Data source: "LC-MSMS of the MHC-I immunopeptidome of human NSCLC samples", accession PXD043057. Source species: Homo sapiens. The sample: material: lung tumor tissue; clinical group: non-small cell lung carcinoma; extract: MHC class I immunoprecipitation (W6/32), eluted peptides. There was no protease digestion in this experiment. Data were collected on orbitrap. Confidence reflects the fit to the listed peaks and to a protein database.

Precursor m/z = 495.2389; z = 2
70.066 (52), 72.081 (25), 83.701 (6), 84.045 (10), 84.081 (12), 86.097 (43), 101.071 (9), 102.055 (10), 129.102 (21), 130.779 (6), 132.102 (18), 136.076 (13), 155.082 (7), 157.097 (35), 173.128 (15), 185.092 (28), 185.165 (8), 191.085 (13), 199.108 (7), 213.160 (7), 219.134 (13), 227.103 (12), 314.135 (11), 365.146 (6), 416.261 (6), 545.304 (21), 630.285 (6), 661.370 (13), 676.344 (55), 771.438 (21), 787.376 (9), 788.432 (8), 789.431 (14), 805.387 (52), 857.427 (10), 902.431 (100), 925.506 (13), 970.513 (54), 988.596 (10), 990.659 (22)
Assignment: SPEMERAGL, probability 95%; alternatively SPEMQERL, probability 5%
The fragments do not clearly separate these candidates.
Mods: none; Molecular formula: C40H68N12O15S; Error: -1.5 ppm; Bonds covered: 5 of 8; Protein match: Phosphoinositide 3-kinase regulatory subunit 6 (PIK3R6, Q5UE93); Residues: 358-366; Protein's organism: Homo sapiens
Annotation (first sequence): 70.066: imm. P; 84.045: imm. E-H2O; 86.097: imm. L/I; 102.055: imm. E; 132.102: y_1; 157.097: a_2; 185.092: b_2; 199.108: PE-CO internal; 227.103: PE internal; 314.135: b_3; 416.261: y_4; 545.304: y_5; 676.344: y_6; 787.376: y_7-H2O; 805.387: y_7